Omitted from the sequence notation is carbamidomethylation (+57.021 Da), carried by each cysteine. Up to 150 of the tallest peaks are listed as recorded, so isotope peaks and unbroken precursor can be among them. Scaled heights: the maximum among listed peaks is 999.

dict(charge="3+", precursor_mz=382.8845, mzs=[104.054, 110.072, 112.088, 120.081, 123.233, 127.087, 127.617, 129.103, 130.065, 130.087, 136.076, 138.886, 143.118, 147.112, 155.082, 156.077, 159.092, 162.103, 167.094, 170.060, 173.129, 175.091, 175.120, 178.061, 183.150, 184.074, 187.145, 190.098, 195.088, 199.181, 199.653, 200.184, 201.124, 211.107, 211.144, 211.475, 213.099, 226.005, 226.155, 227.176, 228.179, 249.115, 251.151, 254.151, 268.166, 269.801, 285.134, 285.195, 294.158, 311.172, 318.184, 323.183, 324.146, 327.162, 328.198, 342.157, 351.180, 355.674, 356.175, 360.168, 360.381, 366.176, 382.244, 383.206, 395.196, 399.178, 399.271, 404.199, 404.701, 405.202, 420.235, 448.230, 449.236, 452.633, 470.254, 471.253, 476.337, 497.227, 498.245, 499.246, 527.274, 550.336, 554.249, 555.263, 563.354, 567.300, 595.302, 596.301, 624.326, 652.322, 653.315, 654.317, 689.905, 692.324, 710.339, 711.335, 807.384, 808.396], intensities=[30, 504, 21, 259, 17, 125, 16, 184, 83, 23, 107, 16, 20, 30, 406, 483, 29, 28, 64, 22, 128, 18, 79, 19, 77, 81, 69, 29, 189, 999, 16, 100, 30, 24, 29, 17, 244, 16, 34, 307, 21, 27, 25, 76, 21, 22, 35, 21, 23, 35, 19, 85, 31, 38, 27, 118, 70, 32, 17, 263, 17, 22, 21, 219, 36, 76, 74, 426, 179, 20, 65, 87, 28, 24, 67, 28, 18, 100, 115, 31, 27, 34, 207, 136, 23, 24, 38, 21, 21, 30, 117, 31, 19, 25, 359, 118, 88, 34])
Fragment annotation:
  156.077 y1
  213.099 y2
  360.168 y3
  497.227 y4
  249.115 y4++
  554.249 y5
  653.315 y6
  327.162 y6++
  710.339 y7
  355.674 y7++
  807.384 y8
  404.199 y8++
  269.801 y8+++
  227.176 b2
  195.088 y2-H2O
  342.157 y3-H2O
  199.181 a2
  127.087 int(PG-CO)
  155.082 int(PG)
  183.150 int(LP-CO)
  211.144 int(LP)
  254.151 int(PGV)
  268.166 int(LPG)
  285.134 int(HF)
  294.158 int(VGH)
  311.172 int(PGVG)
  351.180 int(GVGH)
  399.178 int(GHFG)
  448.230 int(PGVGH)
  595.302 int(PGVGHF)
  110.072 Imm-H
  120.081 Imm-F
  200.184 a2 13C
  228.179 b2 13C
  356.175 y7++ 13C
  404.701 y8++ 13C
  405.202 y8++ 13C2
  449.236 int(PGVGH) 13C
  596.301 int(PGVGHF) 13C
  654.317 y6 13C
ID: LILPGVGHFGH [99%]
Modifications: none
Intensity explained: 70%
Cleavages seen: 9 of 10
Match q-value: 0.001
Protein: Imidazole glycerol phosphate synthase hisHF (his-6, Q1K5X9)
Organism: Neurospora crassa
Neutral mass: 1145.632 Da
Specificity: one end was not made by the enzyme
Residues the ladder does not order: none

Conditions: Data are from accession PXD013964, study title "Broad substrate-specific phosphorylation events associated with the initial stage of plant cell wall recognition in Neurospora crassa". Taxonomy: Neurospora crassa. Enzyme: trypsin. Instrument: Q Exactive.